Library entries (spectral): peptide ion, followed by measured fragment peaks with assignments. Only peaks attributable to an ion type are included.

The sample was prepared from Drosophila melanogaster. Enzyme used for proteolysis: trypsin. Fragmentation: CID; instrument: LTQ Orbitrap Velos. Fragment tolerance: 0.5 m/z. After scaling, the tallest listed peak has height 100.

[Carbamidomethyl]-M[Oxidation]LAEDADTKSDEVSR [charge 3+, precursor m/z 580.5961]
(290.22,8.2) [a2+]
(461.43,30.1) [y8++]
(490.29,5.6) [y4+]
(554.50,22.3) [y10++]
(605.38,5.5) [y5+]
(611.99,13.0) [y11++]
(667.54,8.6) [y12-H2O++]
(676.52,27.4) [y12++]
(692.33,16.7) [y6+]
(693.53,6.7) [y6+ isotope]
(712.01,100.0) [y13++]
(768.29,9.5) [y14++]
(819.25,6.3) [b7+]
Confidence: 0.90

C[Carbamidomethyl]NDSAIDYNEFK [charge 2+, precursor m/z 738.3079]
(459.22,6.5) [b4-H2O+]
(477.25,9.0) [b4+]
(530.22,13.3) [b5-H2O+]
(537.23,13.2) [y4+]
(548.23,13.5) [b5+]
(643.29,9.6) [b6-H2O+]
(644.28,11.3) [b6-NH3+]
(661.29,12.2) [b6+]
(700.32,32.0) [y5+]
(701.46,14.8) [y5+ isotope]
(815.37,100.0) [y6+]
(816.38,25.6) [y6+ isotope]
(928.47,62.0) [y7+]
(929.44,21.7) [y7+ isotope]
(999.44,28.4) [y8+]
(1000.42,13.9) [y8+ isotope]
(1086.39,28.0) [y9+]
(1087.49,13.4) [y9+ isotope]
(1201.46,18.9) [y10+]
(1202.48,10.5) [y10+ isotope]
Confidence: 0.99